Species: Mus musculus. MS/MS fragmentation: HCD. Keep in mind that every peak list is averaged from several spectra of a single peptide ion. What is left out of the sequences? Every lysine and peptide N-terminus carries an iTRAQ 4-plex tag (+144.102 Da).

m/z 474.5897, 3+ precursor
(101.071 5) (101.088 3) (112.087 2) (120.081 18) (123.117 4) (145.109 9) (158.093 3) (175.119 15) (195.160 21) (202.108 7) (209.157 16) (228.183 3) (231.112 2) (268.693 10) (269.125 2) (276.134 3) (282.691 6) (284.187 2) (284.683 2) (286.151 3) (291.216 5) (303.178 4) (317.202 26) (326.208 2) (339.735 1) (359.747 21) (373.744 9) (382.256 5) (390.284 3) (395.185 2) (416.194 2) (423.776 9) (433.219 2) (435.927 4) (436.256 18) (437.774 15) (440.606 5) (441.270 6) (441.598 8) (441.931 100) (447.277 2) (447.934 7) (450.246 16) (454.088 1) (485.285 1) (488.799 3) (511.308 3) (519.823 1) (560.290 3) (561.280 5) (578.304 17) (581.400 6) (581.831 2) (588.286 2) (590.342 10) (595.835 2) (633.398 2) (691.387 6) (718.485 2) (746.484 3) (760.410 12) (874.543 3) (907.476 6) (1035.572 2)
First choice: KFS(ph)LQFQR
Confidence in the match: 99%
PTMs: phosphorylation on S3; Calculated mass: 1420.7472 Da; Cleavages seen: 7 of 7; Source protein: Mitogen-activated protein kinase kinase kinase 1 (Map3k1, P53349)
Peak annotations:
101.071,imm Q
112.087,imm R-NH3
120.081,imm F
145.109,whole tag
158.093,y1-NH3
175.119,y1
209.157,b1 2+
276.134,int. QF
282.691,b2 2+
286.151,y2-NH3
303.178,y2
317.202,b3-H3PO4 2+
373.744,b4-H3PO4 2+
433.219,y3-NH3
437.774,b5-H3PO4 2+
441.931,parent-H3PO4 3+
450.246,y3
511.308,b6-H3PO4 2+
560.290,b6 2+
561.280,y4-NH3
578.304,y4
633.398,b3-H3PO4
691.387,y5
746.484,b4-H3PO4
760.410,y6-H3PO4
874.543,b5-H3PO4
907.476,y7-H3PO4